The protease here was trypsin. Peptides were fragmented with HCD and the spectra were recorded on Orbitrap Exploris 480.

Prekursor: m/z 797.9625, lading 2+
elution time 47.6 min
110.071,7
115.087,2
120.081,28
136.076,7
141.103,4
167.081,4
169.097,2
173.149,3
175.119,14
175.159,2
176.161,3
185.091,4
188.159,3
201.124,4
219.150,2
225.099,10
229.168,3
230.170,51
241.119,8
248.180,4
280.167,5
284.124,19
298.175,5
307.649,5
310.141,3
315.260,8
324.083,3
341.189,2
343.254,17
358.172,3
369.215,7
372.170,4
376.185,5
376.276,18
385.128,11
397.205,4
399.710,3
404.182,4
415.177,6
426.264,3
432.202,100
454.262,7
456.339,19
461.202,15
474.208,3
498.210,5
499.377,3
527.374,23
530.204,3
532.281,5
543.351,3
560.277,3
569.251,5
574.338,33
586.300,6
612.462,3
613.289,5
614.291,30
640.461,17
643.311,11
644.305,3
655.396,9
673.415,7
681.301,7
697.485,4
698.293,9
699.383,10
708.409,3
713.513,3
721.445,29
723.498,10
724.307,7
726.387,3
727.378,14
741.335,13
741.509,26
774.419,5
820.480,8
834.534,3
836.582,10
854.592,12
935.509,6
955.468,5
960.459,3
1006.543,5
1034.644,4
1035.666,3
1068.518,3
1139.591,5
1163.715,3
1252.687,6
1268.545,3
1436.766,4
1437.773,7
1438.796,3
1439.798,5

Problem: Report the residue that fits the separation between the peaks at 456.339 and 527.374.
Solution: Taking the difference yields 71.035, in agreement with alanine (A), residue mass 71.037.

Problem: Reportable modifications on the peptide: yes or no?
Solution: Yes. Modification list: a TMT 6/10/11-plex tag on the N-terminus and carbamidomethylation on C11.

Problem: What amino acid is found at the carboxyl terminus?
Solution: The residue is arginine (R).

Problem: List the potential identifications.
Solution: [TMT6plex]-LLALTLPPDPC[Carbamidomethyl]R
Confidence: 99%

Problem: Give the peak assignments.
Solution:
y1: 175.119
whole tag: 230.170
internal PPD: 310.141
a1: 315.260
b1: 343.254
y3-NH3: 415.177
y3: 432.202
b2: 456.339
a3: 499.377
b3: 527.374
y4-NH3: 530.204
a4: 612.462
b4: 640.461
a5: 713.513
b5-H2O: 723.498
y6-NH3: 724.307
y6: 741.335
b5: 741.509
b6-H2O: 836.582
b6: 854.592
y8: 955.468
y10: 1139.591
b9: 1163.715
y11: 1252.687

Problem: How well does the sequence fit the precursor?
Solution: Theoretical m/z 797.9630; mass error -0.7 ppm.

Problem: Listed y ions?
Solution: y1, y3, y6, y8, y10 and y11.

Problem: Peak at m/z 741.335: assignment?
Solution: At m/z 741.335 the ion is y6, which denotes the last 6 residues (PPDPCR), charge 1+.